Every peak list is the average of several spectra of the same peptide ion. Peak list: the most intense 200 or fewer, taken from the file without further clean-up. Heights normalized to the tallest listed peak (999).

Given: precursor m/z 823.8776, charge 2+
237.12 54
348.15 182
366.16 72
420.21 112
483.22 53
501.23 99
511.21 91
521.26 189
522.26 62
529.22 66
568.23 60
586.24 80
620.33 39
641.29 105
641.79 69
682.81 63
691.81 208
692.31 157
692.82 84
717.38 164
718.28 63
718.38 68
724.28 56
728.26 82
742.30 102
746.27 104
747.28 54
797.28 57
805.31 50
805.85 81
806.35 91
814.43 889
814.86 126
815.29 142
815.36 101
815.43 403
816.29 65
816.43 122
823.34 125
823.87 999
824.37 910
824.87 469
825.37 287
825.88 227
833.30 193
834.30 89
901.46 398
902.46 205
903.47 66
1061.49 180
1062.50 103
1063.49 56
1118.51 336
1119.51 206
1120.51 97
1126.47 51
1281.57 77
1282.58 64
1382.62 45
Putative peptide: YTTYGC[Carbamidomethyl]SPPVTGSTR (0.99)
Theoretical neutral mass: 1645.7406 Da
Matched intensity: 87%
Backbone bonds with an ion: 10 of 14
Protein's organism: Zea mays
Fragment assignments:
m/z 823.87: parent^2+
m/z 824.37: parent^2+ isotope
m/z 814.43: y8
m/z 824.87: parent^2+ 2nd isotope
m/z 901.46: y9
m/z 1118.51: y11
m/z 825.37: parent^2+ 3rd isotope
m/z 691.81: y13^2+
m/z 1119.51: y11 isotope
m/z 902.46: y9 isotope
m/z 833.30: b7
m/z 521.26: y5
m/z 348.15: b3-H2O
m/z 1061.49: y10
m/z 717.38: y7
m/z 692.31: y13^2+ isotope
m/z 815.29: b7-H2O
m/z 814.86: parent-H2O^2+
m/z 420.21: y4
m/z 641.29: y12^2+
m/z 746.27: b6
m/z 1062.50: y10 isotope
m/z 815.36: parent-H2O^2+ isotope
m/z 501.23: a4
m/z 1120.51: y11 2nd isotope
m/z 511.21: b4-H2O
m/z 834.30: b7 isotope
m/z 692.82: y13^2+ 2nd isotope
m/z 728.26: b6-H2O
m/z 586.24: b5
m/z 1281.57: y12
m/z 366.16: b3
m/z 641.79: y12^2+ isotope
m/z 718.38: y7 isotope
m/z 529.22: b4
m/z 903.47: y9 2nd isotope
m/z 816.29: b7-H2O isotope
m/z 1282.58: y12 isotope
m/z 682.81: y13-H2O^2+
m/z 718.28: a6
m/z 522.26: y5 isotope
m/z 568.23: b5-H2O
m/z 1063.49: y10 2nd isotope
m/z 237.12: a2
m/z 747.28: b6 isotope
m/z 1126.47: b10
m/z 805.31: a7
m/z 1382.62: y13
m/z 620.33: y6

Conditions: The sample under study is from Zea mays. The data were collected using CID fragmentation.